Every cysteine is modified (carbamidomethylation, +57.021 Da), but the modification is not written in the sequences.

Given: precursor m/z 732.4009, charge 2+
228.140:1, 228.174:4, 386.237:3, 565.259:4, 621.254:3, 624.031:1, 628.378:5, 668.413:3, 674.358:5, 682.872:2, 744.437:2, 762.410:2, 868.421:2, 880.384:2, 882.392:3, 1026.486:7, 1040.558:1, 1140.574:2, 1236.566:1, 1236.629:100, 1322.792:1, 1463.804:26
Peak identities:
y11: 1236.63
y9: 1026.49
y12-17^2: 674.36
b2: 228.17
y7: 868.42
y12^2: 682.87
b10-18: 1040.56
Top candidate: VKPISAFEADMKK (strong, 90%)
Formula: C66H110N16O19S
Monoisotopic mass: 1462.7854 Da
Precursor mass error: +1.3 ppm
Explained intensity: 67%
Bond coverage: 4 of 12
Protein: Basic amino acid/polyamine antiporter, APA family (SAMN05444388_11360, A0A1M5U9L9)
Protein positions: 6-18
Protein's organism: Flavobacterium johnsoniae
Observed mass: 1462.787 Da

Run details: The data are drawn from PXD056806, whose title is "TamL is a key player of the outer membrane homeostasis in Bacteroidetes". Sample: Flavobacterium johnsoniae. Peptides were produced with trypsin as the protease. Spectrometer: timsTOF Pro.